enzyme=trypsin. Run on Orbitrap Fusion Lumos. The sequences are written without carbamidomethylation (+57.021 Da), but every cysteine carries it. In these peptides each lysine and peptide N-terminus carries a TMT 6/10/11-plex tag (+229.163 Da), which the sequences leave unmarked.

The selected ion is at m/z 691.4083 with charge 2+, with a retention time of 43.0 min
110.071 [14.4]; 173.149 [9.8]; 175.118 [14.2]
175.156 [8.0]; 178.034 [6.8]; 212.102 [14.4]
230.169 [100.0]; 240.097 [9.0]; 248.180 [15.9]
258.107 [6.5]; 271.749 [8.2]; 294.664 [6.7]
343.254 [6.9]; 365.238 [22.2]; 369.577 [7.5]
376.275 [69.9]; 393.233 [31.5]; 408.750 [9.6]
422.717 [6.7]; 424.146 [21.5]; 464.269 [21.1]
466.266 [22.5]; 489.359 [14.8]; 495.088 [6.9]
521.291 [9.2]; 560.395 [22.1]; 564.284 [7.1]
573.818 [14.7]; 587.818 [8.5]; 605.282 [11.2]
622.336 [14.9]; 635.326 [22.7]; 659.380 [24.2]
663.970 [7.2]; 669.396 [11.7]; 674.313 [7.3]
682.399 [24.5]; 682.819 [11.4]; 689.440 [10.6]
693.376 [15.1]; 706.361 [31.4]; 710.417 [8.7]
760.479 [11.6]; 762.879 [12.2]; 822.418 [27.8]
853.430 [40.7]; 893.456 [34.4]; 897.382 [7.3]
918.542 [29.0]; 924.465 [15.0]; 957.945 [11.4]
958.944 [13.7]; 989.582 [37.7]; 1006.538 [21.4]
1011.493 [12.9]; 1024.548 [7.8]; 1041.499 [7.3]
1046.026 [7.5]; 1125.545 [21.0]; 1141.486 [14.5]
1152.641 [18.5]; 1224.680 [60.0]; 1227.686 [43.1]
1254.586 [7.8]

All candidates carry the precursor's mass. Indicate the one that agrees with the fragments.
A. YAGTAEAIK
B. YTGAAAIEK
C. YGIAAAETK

A: YAGTAEAIK. How many b and y ions does each candidate match? 15 for A, 8 for B and 4 for C.

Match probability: 99%
Matched peaks: 230.169 [tag ion]; 365.238 [a1]; 376.275 [y1]; 393.233 [b1]; 464.269 [b2]; 489.359 [y2]; 521.291 [b3]; 560.395 [y3]; 622.336 [b4]; 682.399 [precursor-H2O²⁺]; 689.440 [y4]; 693.376 [b5]; 760.479 [y5]; 822.418 [b6]; 893.456 [b7]; 918.542 [y7]; 989.582 [y8]; 1006.538 [b8]